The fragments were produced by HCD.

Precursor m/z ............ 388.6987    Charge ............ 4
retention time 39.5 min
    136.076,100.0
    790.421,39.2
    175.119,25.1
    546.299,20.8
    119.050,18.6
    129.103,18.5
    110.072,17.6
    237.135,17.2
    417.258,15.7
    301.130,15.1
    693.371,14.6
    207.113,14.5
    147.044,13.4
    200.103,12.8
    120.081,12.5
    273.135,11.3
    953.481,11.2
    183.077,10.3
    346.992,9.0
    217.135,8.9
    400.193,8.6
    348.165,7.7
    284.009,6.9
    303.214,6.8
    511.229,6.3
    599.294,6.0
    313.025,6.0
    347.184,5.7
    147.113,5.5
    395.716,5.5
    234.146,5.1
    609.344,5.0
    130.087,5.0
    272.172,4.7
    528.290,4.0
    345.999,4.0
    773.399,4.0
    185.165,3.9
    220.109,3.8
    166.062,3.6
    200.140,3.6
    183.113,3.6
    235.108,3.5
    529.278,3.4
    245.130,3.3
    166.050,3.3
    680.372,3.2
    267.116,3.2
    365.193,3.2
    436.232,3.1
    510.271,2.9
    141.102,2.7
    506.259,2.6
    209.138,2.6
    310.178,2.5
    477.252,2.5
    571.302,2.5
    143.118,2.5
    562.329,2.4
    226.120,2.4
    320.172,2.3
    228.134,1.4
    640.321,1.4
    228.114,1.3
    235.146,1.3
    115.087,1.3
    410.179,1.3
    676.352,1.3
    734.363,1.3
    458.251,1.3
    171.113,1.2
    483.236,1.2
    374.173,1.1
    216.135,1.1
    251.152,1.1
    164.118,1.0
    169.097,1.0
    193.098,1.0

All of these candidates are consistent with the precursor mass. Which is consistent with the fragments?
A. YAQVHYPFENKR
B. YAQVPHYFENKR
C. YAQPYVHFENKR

A. How many b and y ions match? 12 for A, 7 for B and 7 for C.

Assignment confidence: high
Annotation: y1 +R at 175.119; y2 +K at 303.214; y3 +N at 417.258; y4 +E at 546.299; y5 +F at 693.371; y5++ at 347.184; y6 +P at 790.421; y6++ at 395.716; y7 +Y at 953.481; y7++ at 477.252; b2 +YA at 235.108; b5 +QVH at 599.294; y4-H2O at 528.290; y4-NH3 at 529.278; y6-NH3 at 773.399; a2 at 207.113; a5 at 571.302; internal-AQ at 200.103; internal-QV-CO at 200.140; internal-PF-CO at 217.135; internal-QV at 228.134; internal-VH at 237.135; internal-PF at 245.130; internal-HY-CO at 273.135; internal-HY at 301.130; internal-QVH at 365.193; internal-PFE at 374.173; internal-AQVH at 436.232; H immonium at 110.072; F immonium at 120.081; Y immonium at 136.076